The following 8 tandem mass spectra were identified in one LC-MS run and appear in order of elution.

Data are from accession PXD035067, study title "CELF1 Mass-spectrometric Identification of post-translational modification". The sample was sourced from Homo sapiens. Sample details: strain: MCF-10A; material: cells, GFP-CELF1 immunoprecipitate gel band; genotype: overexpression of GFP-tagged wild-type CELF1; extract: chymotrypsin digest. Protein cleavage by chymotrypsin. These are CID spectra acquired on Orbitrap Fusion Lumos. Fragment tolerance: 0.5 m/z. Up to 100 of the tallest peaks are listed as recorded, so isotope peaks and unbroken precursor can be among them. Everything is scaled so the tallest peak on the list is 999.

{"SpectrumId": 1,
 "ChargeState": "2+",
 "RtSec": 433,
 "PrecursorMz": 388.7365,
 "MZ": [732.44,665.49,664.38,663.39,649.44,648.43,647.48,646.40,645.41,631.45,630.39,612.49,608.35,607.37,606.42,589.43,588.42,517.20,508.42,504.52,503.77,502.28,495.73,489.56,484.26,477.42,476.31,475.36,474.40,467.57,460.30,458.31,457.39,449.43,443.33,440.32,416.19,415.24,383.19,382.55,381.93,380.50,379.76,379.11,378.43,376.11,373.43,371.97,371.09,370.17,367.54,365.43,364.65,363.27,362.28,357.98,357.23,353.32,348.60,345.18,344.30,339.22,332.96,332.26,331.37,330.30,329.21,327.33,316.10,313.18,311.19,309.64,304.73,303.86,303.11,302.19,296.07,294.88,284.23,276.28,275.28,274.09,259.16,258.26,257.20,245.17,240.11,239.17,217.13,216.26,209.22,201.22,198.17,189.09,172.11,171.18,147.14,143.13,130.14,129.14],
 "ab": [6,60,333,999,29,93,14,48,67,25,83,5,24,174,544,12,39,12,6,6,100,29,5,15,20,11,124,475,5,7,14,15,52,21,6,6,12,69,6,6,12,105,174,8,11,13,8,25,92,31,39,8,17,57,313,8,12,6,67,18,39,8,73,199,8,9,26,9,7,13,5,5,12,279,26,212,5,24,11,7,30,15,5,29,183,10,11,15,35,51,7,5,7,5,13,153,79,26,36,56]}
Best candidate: IGMISKK
Probability: 99%
Modifications: none | Monoisotopic mass: 775.4626 Da | Explained intensity: 76% | Backbone bonds with an ion: 6 of 6 | From protein: CUGBP Elav-like family member 1 (CELF1, Q92879) | Location: 112-118
Annotated peaks: 129.14 [y1-18] | 143.13 [a2] | 147.14 [y1] | 171.18 [b2] | 257.20 [y2-18] | 275.28 [y2] | 302.19 [b3] | 303.86 [y5(2+)] | 332.26 [y6(2+)] | 344.30 [y3-18] | 362.28 [y3] | 363.27 [y3 M+1] | 379.76 [p-18(2+)] | 415.24 [b4] | 416.19 [b4 M+1] | 457.39 [y4-18] | 475.36 [y4] | 476.31 [y4 M+1] | 484.26 [b5-18] | 502.28 [b5] | 588.42 [y5-18] | 589.43 [y5-18 M+1] | 606.42 [y5] | 607.37 [y5 M+1] | 630.39 [b6] | 631.45 [b6 M+1] | 645.41 [y6-18] | 663.39 [y6] | 664.38 [y6 M+1]

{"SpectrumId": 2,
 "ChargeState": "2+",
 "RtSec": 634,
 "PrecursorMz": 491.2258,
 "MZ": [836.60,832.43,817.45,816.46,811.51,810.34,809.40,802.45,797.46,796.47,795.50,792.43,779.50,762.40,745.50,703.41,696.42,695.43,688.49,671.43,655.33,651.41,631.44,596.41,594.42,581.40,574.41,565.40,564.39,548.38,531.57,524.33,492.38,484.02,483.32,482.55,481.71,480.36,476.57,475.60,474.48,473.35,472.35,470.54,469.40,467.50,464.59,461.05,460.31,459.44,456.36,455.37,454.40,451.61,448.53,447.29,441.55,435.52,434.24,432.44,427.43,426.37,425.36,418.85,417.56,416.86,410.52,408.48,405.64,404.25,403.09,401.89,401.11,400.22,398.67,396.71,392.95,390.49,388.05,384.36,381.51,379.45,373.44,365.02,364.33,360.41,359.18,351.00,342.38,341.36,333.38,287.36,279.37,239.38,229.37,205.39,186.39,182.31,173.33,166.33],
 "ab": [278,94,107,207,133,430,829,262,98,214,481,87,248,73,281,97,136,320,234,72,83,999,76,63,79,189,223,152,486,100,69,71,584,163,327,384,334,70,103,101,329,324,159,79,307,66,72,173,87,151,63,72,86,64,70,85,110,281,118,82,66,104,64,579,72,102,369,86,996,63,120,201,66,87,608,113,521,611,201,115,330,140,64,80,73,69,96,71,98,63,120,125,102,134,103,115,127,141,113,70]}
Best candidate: TANMERIM[Oxidation]
Probability: 98%
Modifications: oxidation on M8 | Monoisotopic mass: 980.4419 Da | Explained intensity: 25% | Backbone bonds with an ion: 6 of 7
Annotated peaks: 166.33 [y1] | 173.33 [b2] | 279.37 [y2] | 287.36 [b3] | 400.22 [b4-18] | 405.64 [y6(2+)] | 435.52 [y3] | 482.55 [p-18(2+)] | 564.39 [y4] | 565.40 [y4 M+1] | 695.43 [y5] | 696.42 [y5 M+1] | 703.41 [b6] | 809.40 [y6] | 810.34 [y6 M+1] | 816.46 [b7] | 817.45 [b7 M+1]

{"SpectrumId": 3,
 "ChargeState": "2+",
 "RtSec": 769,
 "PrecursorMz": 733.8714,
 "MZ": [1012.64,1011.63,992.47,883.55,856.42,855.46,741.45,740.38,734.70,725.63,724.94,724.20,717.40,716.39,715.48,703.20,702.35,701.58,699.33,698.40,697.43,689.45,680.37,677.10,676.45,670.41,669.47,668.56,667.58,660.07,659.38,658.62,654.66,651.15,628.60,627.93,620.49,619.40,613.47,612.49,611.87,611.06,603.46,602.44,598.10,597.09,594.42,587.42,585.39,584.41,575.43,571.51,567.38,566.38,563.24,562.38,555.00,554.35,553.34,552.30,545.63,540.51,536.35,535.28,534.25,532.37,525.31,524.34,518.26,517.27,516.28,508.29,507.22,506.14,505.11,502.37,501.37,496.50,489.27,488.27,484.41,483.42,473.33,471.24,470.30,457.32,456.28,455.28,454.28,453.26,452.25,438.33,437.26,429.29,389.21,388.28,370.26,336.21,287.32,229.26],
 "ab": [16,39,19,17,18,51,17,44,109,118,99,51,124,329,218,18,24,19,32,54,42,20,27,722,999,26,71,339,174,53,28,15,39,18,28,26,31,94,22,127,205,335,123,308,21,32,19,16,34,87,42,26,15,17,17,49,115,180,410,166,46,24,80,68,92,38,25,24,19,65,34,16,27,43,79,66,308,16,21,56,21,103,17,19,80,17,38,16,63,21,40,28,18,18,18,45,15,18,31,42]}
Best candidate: DPNEKRDHMVLL
Probability: 99%
Modifications: none | Monoisotopic mass: 1465.7347 Da | Explained intensity: 26% | Backbone bonds with an ion: 6 of 11 | From protein: Green fluorescent protein (GFP, P42212) | Location: 210-221
Annotated peaks: 438.33 [b4-18] | 456.28 [b4] | 584.41 [b5] | 585.39 [b5 M+1] | 612.49 [y5] | 613.47 [y5 M+1] | 667.58 [y11-18(2+)] | 668.56 [b11(2+)] | 676.45 [y11(2+)] | 724.94 [p-18(2+)] | 740.38 [b6] | 741.45 [b6 M+1] | 855.46 [b7] | 856.42 [b7 M+1] | 1011.63 [y8] | 1012.64 [y8 M+1]

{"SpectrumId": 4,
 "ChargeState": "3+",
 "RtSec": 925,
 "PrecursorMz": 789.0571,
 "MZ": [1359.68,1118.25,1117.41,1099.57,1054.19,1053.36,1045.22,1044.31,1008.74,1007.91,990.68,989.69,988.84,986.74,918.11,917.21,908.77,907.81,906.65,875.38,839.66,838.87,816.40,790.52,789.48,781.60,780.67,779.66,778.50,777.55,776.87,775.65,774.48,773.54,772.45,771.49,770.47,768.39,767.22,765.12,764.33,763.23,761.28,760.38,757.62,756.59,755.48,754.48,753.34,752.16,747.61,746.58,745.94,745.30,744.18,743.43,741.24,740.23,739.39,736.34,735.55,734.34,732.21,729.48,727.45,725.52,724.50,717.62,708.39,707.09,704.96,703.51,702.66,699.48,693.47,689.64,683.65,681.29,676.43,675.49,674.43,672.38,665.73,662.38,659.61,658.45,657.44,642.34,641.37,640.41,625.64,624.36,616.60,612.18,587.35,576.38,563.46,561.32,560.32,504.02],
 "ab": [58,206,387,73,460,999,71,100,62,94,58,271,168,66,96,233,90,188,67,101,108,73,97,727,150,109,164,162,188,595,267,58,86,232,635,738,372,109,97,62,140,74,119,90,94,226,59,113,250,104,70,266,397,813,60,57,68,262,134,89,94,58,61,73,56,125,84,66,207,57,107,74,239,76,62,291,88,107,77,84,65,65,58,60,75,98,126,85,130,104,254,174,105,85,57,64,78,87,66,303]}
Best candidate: KIRHNIEDGSVQLADHYQQN
Probability: 85%
Other possibilities: something else (confidence 15%)
Modifications: none | Monoisotopic mass: 2364.1571 Da | Explained intensity: 18% | Backbone bonds with an ion: 8 of 19 | From protein: Green fluorescent protein (GFP, P42212) | Location: 166-185
Annotated peaks: 504.02 [b8(2+)] | 625.64 [b11(2+)] | 689.64 [b12(2+)] | 745.94 [b13(2+)] | 838.87 [b15(2+)] | 875.38 [y7] | 907.81 [b16(2+)] | 1053.36 [b18(2+)] | 1099.57 [y9-17] | 1117.41 [b19(2+)]

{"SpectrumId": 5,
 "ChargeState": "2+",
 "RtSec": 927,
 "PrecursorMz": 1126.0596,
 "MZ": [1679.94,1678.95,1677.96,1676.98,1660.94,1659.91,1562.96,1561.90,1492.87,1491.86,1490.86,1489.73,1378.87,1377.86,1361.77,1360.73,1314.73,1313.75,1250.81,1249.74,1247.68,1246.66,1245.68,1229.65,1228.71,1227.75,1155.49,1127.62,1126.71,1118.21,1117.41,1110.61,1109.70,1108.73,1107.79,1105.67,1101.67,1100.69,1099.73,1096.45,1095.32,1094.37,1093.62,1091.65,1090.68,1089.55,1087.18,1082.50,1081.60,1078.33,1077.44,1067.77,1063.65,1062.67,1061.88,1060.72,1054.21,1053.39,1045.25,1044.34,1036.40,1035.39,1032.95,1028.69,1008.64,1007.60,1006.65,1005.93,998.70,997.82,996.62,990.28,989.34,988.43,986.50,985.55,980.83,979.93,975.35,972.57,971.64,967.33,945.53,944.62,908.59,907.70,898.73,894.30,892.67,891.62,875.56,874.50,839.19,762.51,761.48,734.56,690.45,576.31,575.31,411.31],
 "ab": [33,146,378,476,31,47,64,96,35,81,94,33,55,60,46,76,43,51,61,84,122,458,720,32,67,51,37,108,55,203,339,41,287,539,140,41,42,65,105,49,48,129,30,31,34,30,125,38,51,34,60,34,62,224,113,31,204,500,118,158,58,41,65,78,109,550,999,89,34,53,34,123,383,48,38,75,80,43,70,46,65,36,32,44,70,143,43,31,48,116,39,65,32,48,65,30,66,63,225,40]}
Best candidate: KIRHNIEDGSVQLADHYQQ
Probability: 99%
Modifications: none | Monoisotopic mass: 2250.1141 Da | Explained intensity: 56% | Backbone bonds with an ion: 12 of 18 | From protein: Green fluorescent protein (GFP, P42212) | Location: 166-184
Annotated peaks: 575.31 [y4] | 576.31 [y4 M+1] | 690.45 [y5] | 734.56 [a6] | 761.48 [y6] | 891.62 [b7] | 892.67 [b7 M+1] | 907.70 [b16(2+)] | 985.55 [y8-17] | 986.50 [y8-17 M+1] | 989.34 [b17(2+)] | 1005.93 [y17(2+)] | 1006.65 [b8] | 1007.60 [b8 M+1] | 1053.39 [b18(2+) or y18-18(2+)] | 1063.65 [b9] | 1117.41 [p-18(2+)] | 1227.75 [y11-18] | 1228.71 [y11-17] | 1229.65 [y11-17 M+1] | 1245.68 [y11] | 1246.66 [y11 M+1] | 1249.74 [b11] | 1250.81 [b11 M+1] | 1377.86 [b12] | 1378.87 [b12 M+1] | 1489.73 [y13] | 1490.86 [b13] | 1491.86 [b13 M+1] | 1561.90 [b14] | 1562.96 [b14 M+1] | 1659.91 [b15-17] | 1660.94 [b15-17 M+1] | 1676.98 [b15] | 1677.96 [b15 M+1]

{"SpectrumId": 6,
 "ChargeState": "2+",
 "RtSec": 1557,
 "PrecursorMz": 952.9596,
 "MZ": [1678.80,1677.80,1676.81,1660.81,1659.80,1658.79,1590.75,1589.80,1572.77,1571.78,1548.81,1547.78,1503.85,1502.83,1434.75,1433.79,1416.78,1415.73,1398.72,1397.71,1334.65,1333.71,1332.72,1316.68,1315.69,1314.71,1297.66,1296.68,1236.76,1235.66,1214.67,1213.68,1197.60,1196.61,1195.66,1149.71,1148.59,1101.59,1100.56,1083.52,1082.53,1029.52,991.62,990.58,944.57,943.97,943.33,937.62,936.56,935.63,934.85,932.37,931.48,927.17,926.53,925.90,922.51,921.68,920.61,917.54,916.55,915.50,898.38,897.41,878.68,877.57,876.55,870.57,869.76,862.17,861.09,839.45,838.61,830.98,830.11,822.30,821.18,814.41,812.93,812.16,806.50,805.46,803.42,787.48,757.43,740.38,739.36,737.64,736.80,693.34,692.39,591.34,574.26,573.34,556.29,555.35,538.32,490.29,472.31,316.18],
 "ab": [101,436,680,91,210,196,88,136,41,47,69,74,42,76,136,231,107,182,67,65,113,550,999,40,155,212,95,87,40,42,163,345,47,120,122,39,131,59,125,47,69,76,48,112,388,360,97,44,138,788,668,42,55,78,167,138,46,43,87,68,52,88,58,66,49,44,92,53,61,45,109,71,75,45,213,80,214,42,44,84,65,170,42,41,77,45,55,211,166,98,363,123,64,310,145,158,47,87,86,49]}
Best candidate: SAAQNTPSGTNALTTSSSPL
Probability: 99%
Modifications: none | Monoisotopic mass: 1903.9123 Da | Explained intensity: 59% | Backbone bonds with an ion: 15 of 19 | From protein: CUGBP Elav-like family member 1 (CELF1, Q92879) | Location: 272-291
Annotated peaks: 316.18 [y3] | 472.31 [b5] | 490.29 [y5] | 555.35 [b6-18] | 573.34 [b6] | 574.26 [b6 M+1] | 591.34 [y6] | 692.39 [y7] | 693.34 [y7 M+1] | 739.36 [b8-18] | 757.43 [b8] | 787.48 [y8-18] | 805.46 [y8] | 806.50 [y8 M+1] | 814.41 [b9] | 876.55 [y9] | 877.57 [y9 M+1] | 897.41 [b10-18] | 915.50 [b10] | 916.55 [b10 M+1] | 943.97 [p-18(2+)] | 990.58 [y10] | 991.62 [y10 M+1] | 1029.52 [b11] | 1082.53 [b12-18] | 1100.56 [b12] | 1101.59 [b12 M+1] | 1148.59 [y12] | 1149.71 [y12 M+1] | 1195.66 [b13-18] | 1213.68 [b13] | 1214.67 [b13 M+1] | 1235.66 [y13] | 1236.76 [y13 M+1] | 1296.68 [b14-18] | 1297.66 [b14-17] | 1314.71 [b14] | 1332.72 [y14] | 1333.71 [y14 M+1] | 1397.71 [b15-18] | 1398.72 [b15-17] | 1415.73 [b15] | 1433.79 [y15] | 1434.75 [y15 M+1] | 1502.83 [b16] | 1503.85 [b16 M+1] | 1547.78 [y16] | 1548.81 [y16 M+1] | 1571.78 [b17-18] | 1589.80 [b17] | 1590.75 [b17 M+1] | 1658.79 [b18-18 or y17-17] | 1676.81 [b18] | 1677.80 [b18 M+1]

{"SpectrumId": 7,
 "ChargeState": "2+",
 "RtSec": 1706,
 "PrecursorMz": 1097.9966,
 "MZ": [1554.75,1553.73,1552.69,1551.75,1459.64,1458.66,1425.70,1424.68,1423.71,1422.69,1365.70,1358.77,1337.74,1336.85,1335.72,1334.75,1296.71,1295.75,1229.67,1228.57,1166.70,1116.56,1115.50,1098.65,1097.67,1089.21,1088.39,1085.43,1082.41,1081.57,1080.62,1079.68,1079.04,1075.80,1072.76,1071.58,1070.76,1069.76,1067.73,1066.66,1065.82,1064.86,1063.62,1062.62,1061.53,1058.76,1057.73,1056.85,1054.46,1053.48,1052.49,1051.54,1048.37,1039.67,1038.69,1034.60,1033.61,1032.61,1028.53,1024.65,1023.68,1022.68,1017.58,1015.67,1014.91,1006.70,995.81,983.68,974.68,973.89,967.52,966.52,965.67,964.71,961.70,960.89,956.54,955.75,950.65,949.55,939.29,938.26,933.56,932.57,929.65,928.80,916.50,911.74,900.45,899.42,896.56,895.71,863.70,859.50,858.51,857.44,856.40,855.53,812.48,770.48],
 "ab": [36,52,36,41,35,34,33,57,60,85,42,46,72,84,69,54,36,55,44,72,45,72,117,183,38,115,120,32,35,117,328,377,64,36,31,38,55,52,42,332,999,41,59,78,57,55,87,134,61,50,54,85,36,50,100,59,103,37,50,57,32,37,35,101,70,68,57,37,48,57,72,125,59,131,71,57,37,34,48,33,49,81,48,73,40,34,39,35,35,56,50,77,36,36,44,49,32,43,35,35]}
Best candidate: SWLQQEGHLSEEEM[Oxidation]ARTF picked at isotope +1
Probability: 99%
Modifications: oxidation on M14 | Monoisotopic mass: 2192.9797 Da | Explained intensity: 32% | Backbone bonds with an ion: 10 of 17 | From protein: Trifunctional purine biosynthetic protein adenosine-3 (GART, P22102) | Location: 714-731
Annotated peaks: 770.48 [y6] | 812.48 [b7-17] | 899.42 [y7] | 900.45 [y7 M+1] | 949.55 [b8-17] | 964.71 [b16(2+)] | 966.52 [b8] | 967.52 [b8 M+1] | 1028.53 [y8] | 1051.54 [a9] | 1061.53 [b9-18] | 1062.62 [b9-17] | 1063.62 [b9-17 M+1] | 1079.68 [b9] | 1080.62 [b9 M+1] | 1088.39 [p-18(2+)] | 1115.50 [y9] | 1116.56 [y9 M+1] | 1166.70 [b10] | 1228.57 [y10] | 1229.67 [y10 M+1] | 1295.75 [b11] | 1296.71 [b11 M+1] | 1365.70 [y11] | 1422.69 [y12] | 1423.71 [y12 M+1] | 1551.75 [y13] | 1552.69 [y13 M+1] | 1553.73 [b13] | 1554.75 [b13 M+1]

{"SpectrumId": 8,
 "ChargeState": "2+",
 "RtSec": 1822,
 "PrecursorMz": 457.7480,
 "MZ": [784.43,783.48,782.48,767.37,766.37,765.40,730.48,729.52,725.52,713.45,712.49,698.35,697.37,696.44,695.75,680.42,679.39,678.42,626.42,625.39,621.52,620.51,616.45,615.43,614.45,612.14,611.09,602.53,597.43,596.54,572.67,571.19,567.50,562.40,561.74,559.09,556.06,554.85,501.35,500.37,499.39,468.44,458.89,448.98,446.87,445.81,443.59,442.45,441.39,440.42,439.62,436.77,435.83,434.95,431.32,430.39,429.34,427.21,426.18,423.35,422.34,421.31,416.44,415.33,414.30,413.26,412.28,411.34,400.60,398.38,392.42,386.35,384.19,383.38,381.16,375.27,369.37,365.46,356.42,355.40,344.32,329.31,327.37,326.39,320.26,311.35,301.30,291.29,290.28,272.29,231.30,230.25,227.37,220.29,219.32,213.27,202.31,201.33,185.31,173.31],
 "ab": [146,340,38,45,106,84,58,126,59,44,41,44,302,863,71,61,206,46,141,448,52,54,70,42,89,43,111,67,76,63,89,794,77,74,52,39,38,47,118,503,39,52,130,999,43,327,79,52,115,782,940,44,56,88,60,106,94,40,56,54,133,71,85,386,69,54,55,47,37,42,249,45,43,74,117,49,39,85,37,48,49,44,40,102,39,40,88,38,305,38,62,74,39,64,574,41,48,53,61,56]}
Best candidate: NSVNPIASL
Probability: 99%
Modifications: none | Monoisotopic mass: 913.4869 Da | Explained intensity: 45% | Backbone bonds with an ion: 6 of 8 | From protein: CUGBP Elav-like family member 1 (CELF1, Q92879) | Location: 307-315
Annotated peaks: 219.32 [y2] | 290.28 [y3] | 301.30 [b3] | 415.33 [b4] | 416.44 [b4 M+1] | 448.98 [p-18(2+)] | 500.37 [y5] | 501.35 [y5 M+1] | 614.45 [y6] | 615.43 [y6 M+1] | 625.39 [b6] | 626.42 [b6 M+1] | 678.42 [b7-18] | 679.39 [b7-17] | 680.42 [b7-17 M+1] | 696.44 [b7] | 697.37 [b7 M+1] | 713.45 [y7] | 765.40 [b8-18] | 766.37 [b8-17] | 767.37 [b8-17 M+1] | 782.48 [y8-18] | 783.48 [b8] | 784.43 [b8 M+1]